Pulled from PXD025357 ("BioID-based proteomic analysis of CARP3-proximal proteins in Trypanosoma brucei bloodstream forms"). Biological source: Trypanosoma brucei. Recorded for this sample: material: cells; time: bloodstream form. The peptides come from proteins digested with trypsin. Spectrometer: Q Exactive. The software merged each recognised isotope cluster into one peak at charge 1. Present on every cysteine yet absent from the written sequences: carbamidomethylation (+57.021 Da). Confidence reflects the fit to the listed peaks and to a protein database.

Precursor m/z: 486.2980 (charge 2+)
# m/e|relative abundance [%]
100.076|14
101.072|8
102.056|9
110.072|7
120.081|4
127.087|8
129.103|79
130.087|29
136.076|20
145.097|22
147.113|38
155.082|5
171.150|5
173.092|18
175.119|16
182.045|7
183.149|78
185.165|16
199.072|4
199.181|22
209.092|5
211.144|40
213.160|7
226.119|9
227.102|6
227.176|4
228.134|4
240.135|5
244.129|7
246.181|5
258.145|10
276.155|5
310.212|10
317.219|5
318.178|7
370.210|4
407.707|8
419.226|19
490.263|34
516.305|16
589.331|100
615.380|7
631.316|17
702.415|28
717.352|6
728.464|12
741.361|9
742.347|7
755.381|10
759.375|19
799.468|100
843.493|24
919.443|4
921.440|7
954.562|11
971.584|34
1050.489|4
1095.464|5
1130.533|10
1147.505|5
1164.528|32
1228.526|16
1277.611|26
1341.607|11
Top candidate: KDLVAQAVK
Confidence: 90%
Close rivals: none
Modifications: none
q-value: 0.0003
From protein: Flagellar attachment zone protein 1 conserved domain-containing protein (Tb09.160.1110, Q38FS6)
Species: Trypanosoma brucei
Order not shown by the fragments: V4-Q6
Fragment ions: 101.07 imm. Q, 129.10 y1-H2O, 130.09 y1-NH3, 147.11 y1, 226.12 b2-H2O, 227.10 b2-NH3, 244.13 b2, 246.18 y2, 317.22 y3, 615.38 y6, 728.46 y7, 843.49 y8, 971.58 precursor